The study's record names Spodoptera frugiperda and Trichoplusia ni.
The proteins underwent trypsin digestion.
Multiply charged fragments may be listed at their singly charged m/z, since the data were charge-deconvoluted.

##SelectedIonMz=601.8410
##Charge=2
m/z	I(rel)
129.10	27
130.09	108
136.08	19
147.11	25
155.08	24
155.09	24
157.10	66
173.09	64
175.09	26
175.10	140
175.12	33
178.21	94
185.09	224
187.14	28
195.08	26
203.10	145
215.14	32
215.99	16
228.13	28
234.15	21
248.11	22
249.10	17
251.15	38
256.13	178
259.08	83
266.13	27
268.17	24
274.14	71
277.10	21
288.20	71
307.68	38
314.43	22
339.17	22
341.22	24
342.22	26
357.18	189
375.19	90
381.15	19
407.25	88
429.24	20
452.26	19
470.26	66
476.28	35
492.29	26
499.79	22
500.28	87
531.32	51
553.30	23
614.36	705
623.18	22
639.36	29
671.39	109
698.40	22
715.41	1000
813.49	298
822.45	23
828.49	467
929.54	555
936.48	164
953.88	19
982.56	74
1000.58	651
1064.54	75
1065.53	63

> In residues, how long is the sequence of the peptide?
11 residues.

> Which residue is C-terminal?
Residue: arginine (R).

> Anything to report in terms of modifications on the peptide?
No, there is none to report.

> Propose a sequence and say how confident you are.
TTATITPTQLR (secure, 99%)

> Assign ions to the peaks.
155.08 -> internal TA-H2O; 173.09 -> internal TA; 175.12 -> y1; 185.09 -> b2-H2O; 187.14 -> internal TI-CO; 203.10 -> b2; 215.14 -> internal TI; 256.13 -> b3-H2O; 274.14 -> b3; 288.20 -> y2; 307.68 -> y5++; 357.18 -> b4-H2O; 375.19 -> b4; 470.26 -> b5-H2O; 500.28 -> y4-NH3; 614.36 -> y5; 715.41 -> y6; 828.49 -> y7; 929.54 -> y8; 982.56 -> y9-H2O; 1000.58 -> y9